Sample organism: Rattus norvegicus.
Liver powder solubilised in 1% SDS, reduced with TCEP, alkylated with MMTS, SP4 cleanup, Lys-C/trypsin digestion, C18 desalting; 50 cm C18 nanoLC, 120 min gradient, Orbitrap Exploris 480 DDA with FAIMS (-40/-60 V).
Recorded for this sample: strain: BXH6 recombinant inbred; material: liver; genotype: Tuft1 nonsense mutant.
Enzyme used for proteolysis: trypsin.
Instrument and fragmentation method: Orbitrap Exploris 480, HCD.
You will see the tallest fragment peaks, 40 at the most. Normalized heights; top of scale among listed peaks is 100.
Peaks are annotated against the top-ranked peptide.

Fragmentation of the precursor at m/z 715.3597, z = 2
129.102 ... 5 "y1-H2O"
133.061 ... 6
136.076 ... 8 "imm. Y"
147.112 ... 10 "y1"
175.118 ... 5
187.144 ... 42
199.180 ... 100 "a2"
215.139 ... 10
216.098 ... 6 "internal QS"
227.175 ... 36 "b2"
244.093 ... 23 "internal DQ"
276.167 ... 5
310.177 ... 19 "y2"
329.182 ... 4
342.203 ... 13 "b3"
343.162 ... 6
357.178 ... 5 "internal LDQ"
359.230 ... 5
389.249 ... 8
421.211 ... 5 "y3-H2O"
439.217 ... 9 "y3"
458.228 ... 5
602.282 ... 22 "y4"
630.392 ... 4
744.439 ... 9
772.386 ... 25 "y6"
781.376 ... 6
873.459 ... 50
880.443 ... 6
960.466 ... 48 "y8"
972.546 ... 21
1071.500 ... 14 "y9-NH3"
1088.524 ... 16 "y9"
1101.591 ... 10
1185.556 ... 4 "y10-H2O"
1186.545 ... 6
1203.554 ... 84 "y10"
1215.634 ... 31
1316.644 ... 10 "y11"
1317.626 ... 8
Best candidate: LLDQSTGLYEYK
Estimated probability: 90%
Elemental formula: C65H100N14O22
Error: -6.2 ppm
Backbone bonds with an ion: 9 of 11
Species: Rattus norvegicus
Measured neutral mass: 1428.705 Da
Order taken from the database: S5-T6, G7-L8